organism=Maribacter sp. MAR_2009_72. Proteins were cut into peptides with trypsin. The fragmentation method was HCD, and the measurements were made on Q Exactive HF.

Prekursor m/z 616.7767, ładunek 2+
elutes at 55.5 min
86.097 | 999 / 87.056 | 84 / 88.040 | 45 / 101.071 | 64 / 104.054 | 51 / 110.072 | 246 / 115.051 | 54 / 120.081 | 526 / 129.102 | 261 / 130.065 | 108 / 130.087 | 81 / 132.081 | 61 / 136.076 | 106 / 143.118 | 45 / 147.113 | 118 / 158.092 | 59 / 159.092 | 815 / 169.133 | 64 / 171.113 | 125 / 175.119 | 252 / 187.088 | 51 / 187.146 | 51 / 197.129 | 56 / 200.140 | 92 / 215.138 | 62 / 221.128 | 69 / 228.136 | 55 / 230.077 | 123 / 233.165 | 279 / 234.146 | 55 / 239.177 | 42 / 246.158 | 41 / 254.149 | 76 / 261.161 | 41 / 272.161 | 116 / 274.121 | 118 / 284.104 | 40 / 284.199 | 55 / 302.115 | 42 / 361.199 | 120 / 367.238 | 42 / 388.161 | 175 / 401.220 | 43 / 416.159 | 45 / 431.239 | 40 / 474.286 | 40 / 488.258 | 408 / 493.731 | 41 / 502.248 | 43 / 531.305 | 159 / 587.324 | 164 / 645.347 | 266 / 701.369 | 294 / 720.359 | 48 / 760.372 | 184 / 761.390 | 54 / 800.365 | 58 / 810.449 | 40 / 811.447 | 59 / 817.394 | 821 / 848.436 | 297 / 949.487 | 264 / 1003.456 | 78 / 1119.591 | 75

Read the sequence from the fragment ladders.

Precursor neutral mass is 1231.539 Da (m/z 616.7767, charge state 2+).

y series (read from the C-terminus; start 19.018, water plus a proton):
y1 175.119: +156.101 = R
y2 361.199: +186.080 = W
y3 474.286: +113.087 = L/I
y4 531.305: +57.019 = G
y5 645.347: +114.042 = N
y6 760.372: +115.025 = D
y7 817.394: +57.022 = G
Step from the last y ion to MH+: 415.15 = a gap, left open

b-ion ladder, read starting at the N-terminus, from a single proton (1.007):
b? 115.051: +114.044 = tentatively N, or G + G
b? 230.077: +115.026 = D
b? 416.159: +186.082 = W

Putting the steps together: [gap 114.044]DWGDNGLWR. This is not a full sequence. L = Leu or Ile.

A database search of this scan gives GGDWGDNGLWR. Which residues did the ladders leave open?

114.044: GG, 114.043 by calculation
Whole peptide: calculated 1231.537 Da, measured 1231.539.

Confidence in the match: very strong, 99%
Ion assignments:
imm(L/I) 86.097
a2 87.056
imm(D) 88.040
b2 115.051
internal GL-CO 143.118
y1-NH3 158.092
imm(W) 159.092
internal GL 171.113
y1 175.119
b3 230.077
internal DW-CO 274.121
internal DW 302.115
y2 361.199
a4 388.161
b4 416.159
y3 474.286
y8-NH3 2+ 493.731
y8 2+ 502.248
y4 531.305
y5 645.347
y6 760.372
y7-NH3 800.365
y7 817.394